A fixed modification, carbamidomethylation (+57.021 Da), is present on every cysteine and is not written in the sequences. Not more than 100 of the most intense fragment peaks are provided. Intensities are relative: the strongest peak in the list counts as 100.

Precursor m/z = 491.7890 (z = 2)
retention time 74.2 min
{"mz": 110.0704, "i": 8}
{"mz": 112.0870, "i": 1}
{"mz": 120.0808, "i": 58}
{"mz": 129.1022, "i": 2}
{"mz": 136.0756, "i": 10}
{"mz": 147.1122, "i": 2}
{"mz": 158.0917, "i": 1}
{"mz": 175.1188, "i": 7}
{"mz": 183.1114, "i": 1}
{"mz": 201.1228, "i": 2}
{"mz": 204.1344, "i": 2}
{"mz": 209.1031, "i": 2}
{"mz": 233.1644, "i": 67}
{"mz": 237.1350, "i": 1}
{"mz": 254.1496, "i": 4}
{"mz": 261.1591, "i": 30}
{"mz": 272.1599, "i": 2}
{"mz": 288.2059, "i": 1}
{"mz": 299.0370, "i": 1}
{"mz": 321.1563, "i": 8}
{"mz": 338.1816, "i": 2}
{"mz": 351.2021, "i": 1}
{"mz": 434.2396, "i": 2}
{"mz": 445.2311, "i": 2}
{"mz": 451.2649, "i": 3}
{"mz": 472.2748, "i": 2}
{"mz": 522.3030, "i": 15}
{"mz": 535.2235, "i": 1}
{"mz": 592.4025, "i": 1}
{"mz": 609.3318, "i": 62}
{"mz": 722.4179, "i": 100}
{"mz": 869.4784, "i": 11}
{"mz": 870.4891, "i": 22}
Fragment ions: R-NH3 immonium = 112.09, F immonium = 120.08, Y immonium = 136.08, y(1)-NH3 = 158.09, y(1) = 175.12, int LS-H2O = 183.11, int LS = 201.12, a(2) = 233.16, int LSA-H2O = 254.15, b(2) = 261.16, int LSA = 272.16, y(2)-NH3 = 321.16, y(2) = 338.18, y(3)-NH3 = 434.24, y(3) = 451.26, y(4) = 522.30, y(5) = 609.33, y(6) = 722.42, y(7) = 869.48
First choice: LFLSALYR (high)
PTMs: none; Chemical formula: C48H75N11O11; Bond coverage: 7 of 7; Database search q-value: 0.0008; Species: Drosophila melanogaster; Observed mass: 981.563 Da; Order taken from the database: none

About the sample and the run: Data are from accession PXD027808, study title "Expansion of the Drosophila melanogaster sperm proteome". Sample species: Drosophila melanogaster. The sample: strain: w1118; material: sperm from seminal vesicles; time: 7 days old; medium: cornmeal medium. Protease: trypsin. Acquisition instrument: Q Exactive.